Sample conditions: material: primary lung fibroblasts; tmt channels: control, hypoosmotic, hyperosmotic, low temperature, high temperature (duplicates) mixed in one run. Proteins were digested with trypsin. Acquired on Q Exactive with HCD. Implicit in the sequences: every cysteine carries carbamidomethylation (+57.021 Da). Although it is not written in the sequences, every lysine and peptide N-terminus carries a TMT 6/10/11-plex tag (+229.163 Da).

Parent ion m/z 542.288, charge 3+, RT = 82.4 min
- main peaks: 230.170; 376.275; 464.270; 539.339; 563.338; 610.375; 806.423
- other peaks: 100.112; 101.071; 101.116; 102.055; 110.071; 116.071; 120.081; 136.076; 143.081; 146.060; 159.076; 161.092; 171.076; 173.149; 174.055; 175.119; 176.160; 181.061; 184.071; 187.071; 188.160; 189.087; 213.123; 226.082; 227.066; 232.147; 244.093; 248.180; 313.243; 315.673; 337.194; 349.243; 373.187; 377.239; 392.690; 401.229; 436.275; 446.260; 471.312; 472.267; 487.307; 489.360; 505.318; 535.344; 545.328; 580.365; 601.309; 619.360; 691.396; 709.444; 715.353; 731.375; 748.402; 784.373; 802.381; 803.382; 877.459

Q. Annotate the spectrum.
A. y1 376.275, tag ion 230.170, b2 464.270, b3 563.338, b5 806.423, y3 619.360, E immonium 102.055, Q immonium 101.071, y2 505.318, b1 377.239, F immonium 120.081, a3 535.344, b4 691.396, b2-H2O 446.260, y2-H2O 487.307, y4 748.402, y4-NH3 731.375, a2 436.275, b3-H2O 545.328, a1 349.243, b6 877.459

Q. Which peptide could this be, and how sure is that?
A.
- FSVQDAENEK, near certain, 99%

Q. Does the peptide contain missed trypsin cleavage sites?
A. No missed cleavages.

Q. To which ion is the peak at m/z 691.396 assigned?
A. Peak m/z 691.396 -> b4: the first 4 residues (FSVQ), charge 1+.

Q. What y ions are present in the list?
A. y1, y2, y3 and y4.